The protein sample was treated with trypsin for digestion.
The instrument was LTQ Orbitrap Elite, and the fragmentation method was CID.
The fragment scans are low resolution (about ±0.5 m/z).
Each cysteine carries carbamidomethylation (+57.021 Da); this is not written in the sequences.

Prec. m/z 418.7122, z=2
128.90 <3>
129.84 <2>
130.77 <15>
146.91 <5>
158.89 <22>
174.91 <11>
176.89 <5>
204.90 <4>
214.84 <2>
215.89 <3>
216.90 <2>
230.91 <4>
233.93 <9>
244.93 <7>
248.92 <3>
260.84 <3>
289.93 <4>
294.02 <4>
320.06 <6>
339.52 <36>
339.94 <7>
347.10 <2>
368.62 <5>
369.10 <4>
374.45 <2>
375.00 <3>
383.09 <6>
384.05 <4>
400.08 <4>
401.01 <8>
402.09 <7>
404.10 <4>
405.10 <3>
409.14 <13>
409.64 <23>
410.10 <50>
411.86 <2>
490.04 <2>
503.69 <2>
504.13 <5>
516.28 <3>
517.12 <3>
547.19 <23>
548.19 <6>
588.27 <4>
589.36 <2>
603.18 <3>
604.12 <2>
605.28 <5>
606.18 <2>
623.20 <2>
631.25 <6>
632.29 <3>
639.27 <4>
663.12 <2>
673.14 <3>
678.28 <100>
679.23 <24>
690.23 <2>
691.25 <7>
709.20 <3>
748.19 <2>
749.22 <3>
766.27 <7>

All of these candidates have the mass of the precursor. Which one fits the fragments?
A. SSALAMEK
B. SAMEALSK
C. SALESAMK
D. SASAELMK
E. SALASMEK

B, namely SAMEALSK. Count the b and y ions that match: 5 for A, 13 for B, 8 for C, 8 for D and 7 for E.

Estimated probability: 0.99
Matched peaks: a2 (130.77) | y1 (146.91) | b2 (158.89) | y2 (233.93) | b3 (289.93) | y6 2+ (339.52) | y3 (347.10) | p-H2O 2+ (409.64) | b5 (490.04) | y5 (547.19) | y5 13C (548.19) | b6 (603.18) | y6 (678.28) | y6 13C (679.23) | b7 (690.23) | y7 (749.22)